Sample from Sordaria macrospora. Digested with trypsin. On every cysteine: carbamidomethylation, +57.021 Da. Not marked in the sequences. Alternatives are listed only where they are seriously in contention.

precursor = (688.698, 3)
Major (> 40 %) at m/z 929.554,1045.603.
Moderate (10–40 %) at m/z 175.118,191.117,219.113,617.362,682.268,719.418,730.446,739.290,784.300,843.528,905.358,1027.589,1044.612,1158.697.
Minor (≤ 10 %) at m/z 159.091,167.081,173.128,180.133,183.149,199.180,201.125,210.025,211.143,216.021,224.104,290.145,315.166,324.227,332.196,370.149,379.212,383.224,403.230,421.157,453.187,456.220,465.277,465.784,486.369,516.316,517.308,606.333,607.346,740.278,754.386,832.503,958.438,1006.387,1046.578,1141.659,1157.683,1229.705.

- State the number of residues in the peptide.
  18 residues.

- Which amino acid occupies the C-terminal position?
  Arginine, i.e. R.

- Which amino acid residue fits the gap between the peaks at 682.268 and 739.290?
  Observed difference: 57.022. Matching residue: glycine (G). Residue mass: 57.021.

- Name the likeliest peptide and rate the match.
  CIM(+15.99)NFGPSLVPLLQVGFR
Probability correct: 0.99
Lower-ranked matches: none close

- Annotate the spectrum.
  - 175.118: y1+
- 324.227: PLL internal
- 379.212: y3+
- 421.157: b3+
- 465.277: y8++
- 606.333: y5+
- 682.268: b5+
- 719.418: y6+
- 739.290: b6+
- 832.503: y7+
- 905.358: b8-H2O+
- 929.554: y8+
Probable co-eluting peptide: FAINSLLTLLDR/2 at m/z 688.40, with b2+ 219.113, y2+ 290.145, b3+ 332.196, y3+ 403.230, y4+ 516.316, y5+ 617.362, y6+ 730.446, y7+ 843.528, y10+ 1157.683